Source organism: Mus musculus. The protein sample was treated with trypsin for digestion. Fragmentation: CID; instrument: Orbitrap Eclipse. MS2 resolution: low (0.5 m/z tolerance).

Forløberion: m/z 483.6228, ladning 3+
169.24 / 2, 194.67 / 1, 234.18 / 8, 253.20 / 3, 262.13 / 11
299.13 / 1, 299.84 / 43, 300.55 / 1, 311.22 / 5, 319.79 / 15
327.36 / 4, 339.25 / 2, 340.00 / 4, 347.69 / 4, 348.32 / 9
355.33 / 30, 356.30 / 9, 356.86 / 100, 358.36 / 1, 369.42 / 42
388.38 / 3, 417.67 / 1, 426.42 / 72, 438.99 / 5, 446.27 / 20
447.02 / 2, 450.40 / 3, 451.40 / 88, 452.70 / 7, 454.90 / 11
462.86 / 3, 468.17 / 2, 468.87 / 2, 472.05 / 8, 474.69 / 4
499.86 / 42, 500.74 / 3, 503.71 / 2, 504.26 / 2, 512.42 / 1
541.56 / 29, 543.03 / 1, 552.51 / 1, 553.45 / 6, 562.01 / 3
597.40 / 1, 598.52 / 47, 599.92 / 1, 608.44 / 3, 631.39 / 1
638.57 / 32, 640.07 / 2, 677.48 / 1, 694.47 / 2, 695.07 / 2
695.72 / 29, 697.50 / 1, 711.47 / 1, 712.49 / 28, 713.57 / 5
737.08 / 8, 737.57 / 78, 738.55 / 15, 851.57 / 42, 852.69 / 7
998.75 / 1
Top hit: [+304.2071]-VHPVNM[+15.9949]K[+304.2071]
Chance of being right: 0.55
Also possible: [+304.2071]-VHVPNM[+15.9949]K[+304.2071] - 0.15; something unlisted - 0.30
These differ by one swap of neighbours.
What each peak is for the first candidate:
y3++ 356.86
y1 451.40
b4 737.57
b5++ 426.42
y2 598.52
y2++ 299.84
b6++ 499.86
b5 851.57
b4++ 369.42
b3 638.57
b2 541.56
y3 712.49
b3++ 319.79
b4 13C 738.55
y5++ 454.90
b5 13C 852.69
y3 13C 713.57